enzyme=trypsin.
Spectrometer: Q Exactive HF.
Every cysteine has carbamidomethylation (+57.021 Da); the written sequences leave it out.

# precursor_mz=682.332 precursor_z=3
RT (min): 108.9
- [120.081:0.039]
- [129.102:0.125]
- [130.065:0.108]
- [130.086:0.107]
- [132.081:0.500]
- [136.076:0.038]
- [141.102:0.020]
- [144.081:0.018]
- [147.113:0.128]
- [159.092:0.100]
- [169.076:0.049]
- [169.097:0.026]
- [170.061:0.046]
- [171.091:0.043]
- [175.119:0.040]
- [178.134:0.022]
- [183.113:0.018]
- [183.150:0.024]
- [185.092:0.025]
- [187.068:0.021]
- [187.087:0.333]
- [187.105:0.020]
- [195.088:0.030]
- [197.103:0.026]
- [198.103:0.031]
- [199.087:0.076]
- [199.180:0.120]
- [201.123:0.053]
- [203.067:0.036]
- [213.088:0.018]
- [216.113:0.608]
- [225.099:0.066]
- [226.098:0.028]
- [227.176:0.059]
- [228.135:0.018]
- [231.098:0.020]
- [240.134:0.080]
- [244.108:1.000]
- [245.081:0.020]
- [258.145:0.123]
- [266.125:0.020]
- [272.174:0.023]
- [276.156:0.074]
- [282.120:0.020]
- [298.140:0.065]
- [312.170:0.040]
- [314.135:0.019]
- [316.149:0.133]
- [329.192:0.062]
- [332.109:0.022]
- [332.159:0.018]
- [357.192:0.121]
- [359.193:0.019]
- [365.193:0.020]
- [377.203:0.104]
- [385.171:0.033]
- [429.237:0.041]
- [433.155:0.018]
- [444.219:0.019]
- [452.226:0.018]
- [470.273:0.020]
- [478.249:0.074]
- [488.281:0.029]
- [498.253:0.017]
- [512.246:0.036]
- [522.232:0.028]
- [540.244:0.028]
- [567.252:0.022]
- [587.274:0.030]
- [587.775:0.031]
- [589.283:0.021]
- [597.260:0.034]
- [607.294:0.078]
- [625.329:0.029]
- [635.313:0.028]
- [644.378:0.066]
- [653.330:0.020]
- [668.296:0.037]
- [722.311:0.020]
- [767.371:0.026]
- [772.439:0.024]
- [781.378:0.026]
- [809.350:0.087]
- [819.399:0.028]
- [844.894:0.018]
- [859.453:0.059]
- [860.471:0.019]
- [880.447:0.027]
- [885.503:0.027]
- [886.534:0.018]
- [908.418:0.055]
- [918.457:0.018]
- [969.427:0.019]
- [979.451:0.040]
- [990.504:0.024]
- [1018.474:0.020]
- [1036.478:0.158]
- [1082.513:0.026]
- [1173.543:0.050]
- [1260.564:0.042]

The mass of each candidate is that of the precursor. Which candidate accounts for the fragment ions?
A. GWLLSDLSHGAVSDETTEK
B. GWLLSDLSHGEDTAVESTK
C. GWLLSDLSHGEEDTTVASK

It's A: GWLLSDLSHGAVSDETTEK.

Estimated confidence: high
Matched peaks: 244.108 = b2, 216.113 = a2, 1036.478 = y10, 316.149 = internal-LSD, 147.113 = y1, 129.102 = y1-H2O, 258.145 = y2-H2O, 357.192 = b3, 199.180 = internal-LL-CO, 130.086 = y1-NH3, 377.203 = y3, 159.092 = imm. W, 809.350 = y7, 607.294 = y5, 276.156 = y2, 478.249 = y4, 225.099 = internal-SH, 298.140 = internal-LSD-H2O, 329.192 = a3, 227.176 = internal-LL, 908.418 = y8, 201.123 = internal-LS, 1173.543 = y11, 1260.564 = y12, 429.237 = internal-LLSD, 979.451 = y9, 203.067 = internal-SD, 587.775 = y11²⁺ 13C, 587.274 = y11²⁺, 195.088 = internal-HG, 226.098 = b2-H2O, 169.097 = internal-VS-H2O, 197.103 = internal-SH-CO, 332.109 = internal-SDE, 589.283 = y5-H2O, 282.120 = internal-SHG, 1018.474 = y10-H2O, 722.311 = y6, 365.193 = internal-HGAV, 187.105 = internal-VS, 231.098 = internal-ET, 653.330 = b13-H2O²⁺, 470.273 = b4, 266.125 = internal-HGA, 359.193 = y3-H2O, 183.113 = internal-LS-H2O, 433.155 = internal-SDET, 844.894 = y16²⁺, 213.088 = internal-ET-H2O, 228.135 = internal-GAV